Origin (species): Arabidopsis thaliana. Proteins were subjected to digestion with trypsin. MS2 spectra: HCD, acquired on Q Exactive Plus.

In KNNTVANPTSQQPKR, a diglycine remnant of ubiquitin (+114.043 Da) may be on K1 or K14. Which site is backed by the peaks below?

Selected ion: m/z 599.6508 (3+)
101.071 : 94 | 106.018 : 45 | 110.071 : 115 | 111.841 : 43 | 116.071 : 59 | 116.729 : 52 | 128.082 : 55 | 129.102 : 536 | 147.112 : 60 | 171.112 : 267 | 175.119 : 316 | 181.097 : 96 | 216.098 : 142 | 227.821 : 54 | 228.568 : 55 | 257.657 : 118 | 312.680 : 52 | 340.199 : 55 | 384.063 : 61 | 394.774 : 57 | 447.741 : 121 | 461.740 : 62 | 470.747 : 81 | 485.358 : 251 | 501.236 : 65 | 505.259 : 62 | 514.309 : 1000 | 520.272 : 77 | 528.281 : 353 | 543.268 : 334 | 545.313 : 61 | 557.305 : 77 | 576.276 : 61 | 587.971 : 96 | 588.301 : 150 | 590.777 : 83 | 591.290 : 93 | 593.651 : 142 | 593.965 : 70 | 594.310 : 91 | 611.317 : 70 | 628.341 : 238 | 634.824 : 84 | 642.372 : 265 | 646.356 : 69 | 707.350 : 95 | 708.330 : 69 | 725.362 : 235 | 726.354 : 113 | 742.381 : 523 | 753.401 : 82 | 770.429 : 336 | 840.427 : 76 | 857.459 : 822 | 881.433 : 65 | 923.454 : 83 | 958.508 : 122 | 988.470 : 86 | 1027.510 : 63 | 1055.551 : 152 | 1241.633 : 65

The location is K14: KNNTVANPTSQQPK(gg)R. Modification at K14 explains y3 at 514.309, y5 at 770.429 and y6 at 857.459; modification at K1 does not.

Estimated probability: 99%
Marked peaks: y3 at 514.309; y6 at 857.459; b7 at 742.381; y8^2+ at 528.281; y5 at 770.429; y1 at 175.119; int(VA) at 171.112; y4 at 642.372; b6 at 628.341; b7-NH3 at 725.362; y8 at 1055.551; precursor-H2O^3+ at 593.651; int(NT) at 216.098; y7 at 958.508; y3^2+ at 257.657; imm(Q) at 101.071; b9-NH3 at 923.454; y5-NH3 at 753.401; b9^2+ at 470.747; b5 at 557.305; y6-NH3 at 840.427; b6-NH3 at 611.317; precursor-NH3^3+ at 593.965; b10 at 1027.510; b10-H2O^2+ at 505.259; b9-H2O^2+ at 461.740; int(PK(gg)) at 340.199